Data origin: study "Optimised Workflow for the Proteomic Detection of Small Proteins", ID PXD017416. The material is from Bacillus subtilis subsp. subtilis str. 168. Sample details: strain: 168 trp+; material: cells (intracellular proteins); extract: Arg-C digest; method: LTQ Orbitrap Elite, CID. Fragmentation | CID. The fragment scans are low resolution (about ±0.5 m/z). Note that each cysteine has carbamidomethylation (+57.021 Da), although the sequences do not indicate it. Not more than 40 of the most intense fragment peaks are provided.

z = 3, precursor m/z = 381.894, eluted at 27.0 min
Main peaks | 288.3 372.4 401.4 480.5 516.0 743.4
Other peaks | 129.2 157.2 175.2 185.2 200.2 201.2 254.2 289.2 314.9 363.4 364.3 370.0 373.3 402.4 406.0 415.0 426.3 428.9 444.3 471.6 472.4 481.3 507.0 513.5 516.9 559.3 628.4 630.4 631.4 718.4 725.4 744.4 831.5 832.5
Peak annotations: 175.2 y1, 288.3 y2, 401.4 y3, 201.2 y3^2, 631.4 y5, 718.4 y6, 831.5 y7, 480.5 y8^2, 516.0 y9^2, 185.2 b2, 426.3 b4, 513.5 b5, 628.4 b6, 743.4 b7, 372.4 b7^2, 428.9 b8^2, 507.0 y9-18^2, 363.4 b7-18^2, 402.4 y3+i, 744.4 b7+i, 832.5 y7+i
Likeliest peptide: LAKISDDIIR
Certainty: near certain, 99%
Modified residues: none | Elemental formula: C50H90N14O16 | Intensity explained: 82% | Bond coverage: 9 of 9 | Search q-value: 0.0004 | Protein's organism: Bacillus subtilis | Order taken from the database: none